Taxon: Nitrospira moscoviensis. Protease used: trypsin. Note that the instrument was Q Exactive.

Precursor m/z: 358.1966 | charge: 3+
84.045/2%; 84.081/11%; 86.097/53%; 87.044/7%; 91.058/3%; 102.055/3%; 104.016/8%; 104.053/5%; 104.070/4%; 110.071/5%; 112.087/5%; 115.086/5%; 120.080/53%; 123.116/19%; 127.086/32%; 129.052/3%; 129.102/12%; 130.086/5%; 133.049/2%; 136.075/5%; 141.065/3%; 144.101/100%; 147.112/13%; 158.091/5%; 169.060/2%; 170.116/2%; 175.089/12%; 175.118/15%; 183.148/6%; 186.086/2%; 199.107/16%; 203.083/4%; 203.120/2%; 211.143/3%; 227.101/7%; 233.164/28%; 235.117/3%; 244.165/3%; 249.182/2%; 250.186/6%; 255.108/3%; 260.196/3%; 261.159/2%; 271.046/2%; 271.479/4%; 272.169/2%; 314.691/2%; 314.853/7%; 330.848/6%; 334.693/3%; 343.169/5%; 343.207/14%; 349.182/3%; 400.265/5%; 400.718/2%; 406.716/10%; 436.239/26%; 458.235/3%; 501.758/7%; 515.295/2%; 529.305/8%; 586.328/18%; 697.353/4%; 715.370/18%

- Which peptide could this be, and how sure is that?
  FIPEADRPK
Chance of being right: 99%

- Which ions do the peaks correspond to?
  84.045: imm. E-H2O; 84.081: imm. K-NH3; 86.097: imm. L/I; 102.055: imm. E; 112.087: imm. R-NH3; 120.080: imm. F; 129.102: y1-H2O+; 130.086: y1-NH3+; 147.112: y1+; 233.164: a2+; 244.165: y2+; 261.159: b2+; 271.479: y7+++; 343.169: internal-ADR; 349.182: y6-H2O++; 400.265: y3+; 406.716: y7++; 515.295: y4+; 586.328: y5+; 715.370: y6+